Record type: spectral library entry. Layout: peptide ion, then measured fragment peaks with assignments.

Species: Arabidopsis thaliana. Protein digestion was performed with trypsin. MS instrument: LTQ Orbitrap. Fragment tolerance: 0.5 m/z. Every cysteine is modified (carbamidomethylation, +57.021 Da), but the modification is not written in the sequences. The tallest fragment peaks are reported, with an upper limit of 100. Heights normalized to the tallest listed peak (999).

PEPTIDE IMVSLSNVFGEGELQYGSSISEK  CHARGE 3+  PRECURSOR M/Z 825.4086
m/z=258.2; intensity=78; annotation=y2-18 / m/z=276.2; intensity=70; annotation=y2 / m/z=355.4; intensity=102 / m/z=358.5; intensity=112 / m/z=359.2; intensity=71
m/z=363.3; intensity=410; annotation=y3 / m/z=397.5; intensity=112 / m/z=434.2; intensity=104 / m/z=545.6; intensity=85 / m/z=563.8; intensity=162
m/z=600.4; intensity=161 / m/z=607.9; intensity=143 / m/z=614.7; intensity=69 / m/z=615.6; intensity=98 / m/z=631.2; intensity=152; annotation=b6
m/z=648.3; intensity=85 / m/z=650.4; intensity=288; annotation=y6 / m/z=654.3; intensity=125 / m/z=669.6; intensity=79 / m/z=682.0; intensity=142
m/z=684.5; intensity=65 / m/z=691.2; intensity=445 / m/z=696.9; intensity=154 / m/z=705.1; intensity=120 / m/z=707.6; intensity=365; annotation=y7
m/z=708.7; intensity=190; annotation=y7 isotope / m/z=713.1; intensity=89 / m/z=724.5; intensity=79 / m/z=726.6; intensity=87 / m/z=737.4; intensity=72
m/z=739.0; intensity=328; annotation=b14^2+ / m/z=742.8; intensity=175; annotation=y14^2+ / m/z=744.5; intensity=97 / m/z=745.7; intensity=97 / m/z=748.7; intensity=65
m/z=753.7; intensity=73 / m/z=761.9; intensity=138 / m/z=764.4; intensity=115 / m/z=766.2; intensity=113 / m/z=768.5; intensity=219
m/z=777.8; intensity=112 / m/z=780.5; intensity=103 / m/z=782.6; intensity=101 / m/z=785.2; intensity=102 / m/z=801.1; intensity=151
m/z=803.3; intensity=579; annotation=b15^2+ / m/z=807.2; intensity=282 / m/z=813.7; intensity=124 / m/z=816.1; intensity=137; annotation=y15^2+ / m/z=844.4; intensity=76; annotation=b8
m/z=865.5; intensity=186; annotation=y16^2+ / m/z=870.5; intensity=616; annotation=y8 / m/z=871.6; intensity=181; annotation=y8 isotope / m/z=875.1; intensity=64 / m/z=875.8; intensity=88
m/z=896.7; intensity=150 / m/z=902.1; intensity=193 / m/z=906.8; intensity=76 / m/z=921.6; intensity=102 / m/z=948.1; intensity=165
m/z=952.6; intensity=223 / m/z=956.7; intensity=380; annotation=b18^2+ / m/z=963.1; intensity=128 / m/z=971.3; intensity=187 / m/z=973.6; intensity=104; annotation=b9-18
m/z=974.7; intensity=233 / m/z=982.5; intensity=72 / m/z=992.6; intensity=140 / m/z=998.4; intensity=134; annotation=y9 / m/z=999.5; intensity=67; annotation=y9 isotope
m/z=1000.9; intensity=82 / m/z=1017.7; intensity=141 / m/z=1019.7; intensity=173 / m/z=1022.0; intensity=84 / m/z=1029.8; intensity=321
m/z=1036.5; intensity=247 / m/z=1047.6; intensity=999; annotation=b20-18^2+ / m/z=1059.9; intensity=121 / m/z=1066.3; intensity=125; annotation=y20^2+ / m/z=1067.6; intensity=93
m/z=1100.6; intensity=123 / m/z=1107.5; intensity=214 / m/z=1111.4; intensity=107 / m/z=1112.8; intensity=195 / m/z=1115.9; intensity=107; annotation=y21^2+
m/z=1131.0; intensity=128 / m/z=1165.4; intensity=285 / m/z=1177.5; intensity=84; annotation=b11 / m/z=1178.7; intensity=200 / m/z=1233.4; intensity=132
m/z=1261.7; intensity=130 / m/z=1268.7; intensity=81 / m/z=1299.6; intensity=150 / m/z=1364.2; intensity=198 / m/z=1506.0; intensity=111
m/z=1591.8; intensity=145 / m/z=1605.7; intensity=183 / m/z=1675.2; intensity=63 / m/z=1768.9; intensity=82 / m/z=1824.8; intensity=72; annotation=b17
Estimated confidence: confident, 99%

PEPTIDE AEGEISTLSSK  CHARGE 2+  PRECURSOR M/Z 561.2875
m/z=170.1; intensity=41 / m/z=173.1; intensity=82; annotation=a2 / m/z=201.1; intensity=162; annotation=b2 / m/z=256.1; intensity=40 / m/z=258.3; intensity=48; annotation=b3
m/z=266.1; intensity=63 / m/z=290.2; intensity=51 / m/z=295.0; intensity=21 / m/z=300.3; intensity=63 / m/z=314.2; intensity=55
m/z=321.3; intensity=291; annotation=y3 / m/z=324.1; intensity=12 / m/z=326.6; intensity=23 / m/z=339.2; intensity=25 / m/z=345.7; intensity=33
m/z=368.9; intensity=76 / m/z=371.3; intensity=34 / m/z=375.3; intensity=56 / m/z=383.5; intensity=17 / m/z=387.2; intensity=176; annotation=b4
m/z=388.3; intensity=20; annotation=b4 isotope / m/z=394.8; intensity=14 / m/z=396.2; intensity=12 / m/z=401.3; intensity=17 / m/z=411.2; intensity=30
m/z=412.2; intensity=16 / m/z=413.4; intensity=14 / m/z=418.3; intensity=32 / m/z=428.6; intensity=37 / m/z=429.5; intensity=35
m/z=430.6; intensity=19 / m/z=434.1; intensity=39 / m/z=439.3; intensity=25 / m/z=452.4; intensity=46 / m/z=454.6; intensity=43
m/z=464.0; intensity=17 / m/z=472.5; intensity=40 / m/z=473.8; intensity=13 / m/z=475.1; intensity=61 / m/z=482.0; intensity=24
m/z=489.1; intensity=27 / m/z=494.0; intensity=47 / m/z=500.0; intensity=161 / m/z=501.4; intensity=48 / m/z=513.2; intensity=69
m/z=515.6; intensity=74 / m/z=522.1; intensity=69 / m/z=526.0; intensity=129; annotation=y10^2+ / m/z=530.7; intensity=185 / m/z=535.0; intensity=53
m/z=535.7; intensity=83 / m/z=540.2; intensity=19 / m/z=541.1; intensity=32 / m/z=542.5; intensity=22 / m/z=543.5; intensity=124
m/z=544.2; intensity=30 / m/z=549.8; intensity=160 / m/z=552.2; intensity=774; annotation=precursor-18^2+ / m/z=552.9; intensity=31 / m/z=586.6; intensity=37
m/z=604.7; intensity=29 / m/z=622.5; intensity=598; annotation=y6 / m/z=623.5; intensity=131; annotation=y6 isotope / m/z=626.2; intensity=46 / m/z=629.1; intensity=36
m/z=655.6; intensity=51 / m/z=682.3; intensity=56 / m/z=689.7; intensity=15 / m/z=694.4; intensity=90 / m/z=716.5; intensity=16
m/z=717.3; intensity=37 / m/z=731.7; intensity=70 / m/z=735.5; intensity=503; annotation=y7 / m/z=736.7; intensity=52 / m/z=765.4; intensity=65
m/z=766.2; intensity=16 / m/z=801.5; intensity=76; annotation=b8 / m/z=802.5; intensity=32; annotation=b8 isotope / m/z=852.4; intensity=16 / m/z=864.5; intensity=172; annotation=y8
m/z=870.4; intensity=13 / m/z=879.2; intensity=22 / m/z=889.3; intensity=39 / m/z=904.5; intensity=40 / m/z=907.8; intensity=65
m/z=921.6; intensity=999; annotation=y9 / m/z=922.7; intensity=238; annotation=y9 isotope / m/z=935.6; intensity=18 / m/z=941.5; intensity=31
Estimated confidence: confident, 99%

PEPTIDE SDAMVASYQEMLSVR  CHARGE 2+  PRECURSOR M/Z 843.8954
m/z=273.9; intensity=117 / m/z=275.0; intensity=45 / m/z=295.0; intensity=78 / m/z=312.1; intensity=83 / m/z=324.2; intensity=72
m/z=345.2; intensity=50 / m/z=361.4; intensity=131; annotation=y3 / m/z=383.4; intensity=171 / m/z=392.0; intensity=136 / m/z=405.0; intensity=266; annotation=b4
m/z=412.4; intensity=100 / m/z=441.3; intensity=86 / m/z=442.3; intensity=150 / m/z=457.3; intensity=44; annotation=y4-17 / m/z=474.5; intensity=103; annotation=y4
m/z=505.6; intensity=186 / m/z=512.9; intensity=51 / m/z=530.4; intensity=214 / m/z=535.0; intensity=105 / m/z=555.7; intensity=78
m/z=557.4; intensity=433 / m/z=567.6; intensity=118 / m/z=568.6; intensity=81 / m/z=599.4; intensity=122 / m/z=602.7; intensity=232
m/z=607.7; intensity=145 / m/z=705.8; intensity=375 / m/z=719.5; intensity=255 / m/z=723.0; intensity=225 / m/z=727.4; intensity=62
m/z=731.4; intensity=59 / m/z=734.4; intensity=185; annotation=y6 / m/z=735.9; intensity=57 / m/z=755.0; intensity=302 / m/z=764.5; intensity=125
m/z=774.2; intensity=95 / m/z=778.9; intensity=59 / m/z=789.3; intensity=145 / m/z=798.9; intensity=167 / m/z=803.0; intensity=140
m/z=821.9; intensity=203 / m/z=825.8; intensity=548 / m/z=826.6; intensity=471 / m/z=827.2; intensity=104 / m/z=829.5; intensity=119
m/z=830.6; intensity=149 / m/z=832.0; intensity=329 / m/z=832.7; intensity=289 / m/z=834.6; intensity=136 / m/z=862.7; intensity=49
m/z=882.2; intensity=48 / m/z=894.4; intensity=32 / m/z=904.9; intensity=172 / m/z=907.1; intensity=112 / m/z=946.7; intensity=305
m/z=948.5; intensity=83 / m/z=953.2; intensity=371 / m/z=957.8; intensity=263 / m/z=993.2; intensity=100 / m/z=1016.6; intensity=36
m/z=1018.9; intensity=73 / m/z=1025.4; intensity=457; annotation=y8 / m/z=1043.7; intensity=86 / m/z=1047.8; intensity=130 / m/z=1058.3; intensity=175
m/z=1062.0; intensity=50 / m/z=1084.7; intensity=42 / m/z=1089.7; intensity=86 / m/z=1112.4; intensity=691; annotation=y9 / m/z=1114.9; intensity=95
m/z=1131.3; intensity=119 / m/z=1137.7; intensity=78 / m/z=1143.0; intensity=158 / m/z=1144.2; intensity=190 / m/z=1145.9; intensity=54
m/z=1156.0; intensity=169 / m/z=1159.0; intensity=315 / m/z=1162.1; intensity=89 / m/z=1171.7; intensity=125 / m/z=1180.5; intensity=106
m/z=1181.9; intensity=262 / m/z=1183.4; intensity=999; annotation=y10 / m/z=1184.1; intensity=551 / m/z=1187.4; intensity=103 / m/z=1189.6; intensity=75
m/z=1190.4; intensity=115 / m/z=1195.1; intensity=216 / m/z=1213.6; intensity=463; annotation=b11 / m/z=1264.7; intensity=210; annotation=y11-18 / m/z=1272.3; intensity=120
m/z=1274.7; intensity=274 / m/z=1281.4; intensity=64 / m/z=1308.8; intensity=173 / m/z=1326.8; intensity=405; annotation=b12 / m/z=1332.8; intensity=130
m/z=1381.2; intensity=114 / m/z=1413.8; intensity=232; annotation=y12 / m/z=1420.4; intensity=150 / m/z=1494.4; intensity=225 / m/z=1512.4; intensity=500
Estimated confidence: confident, 99%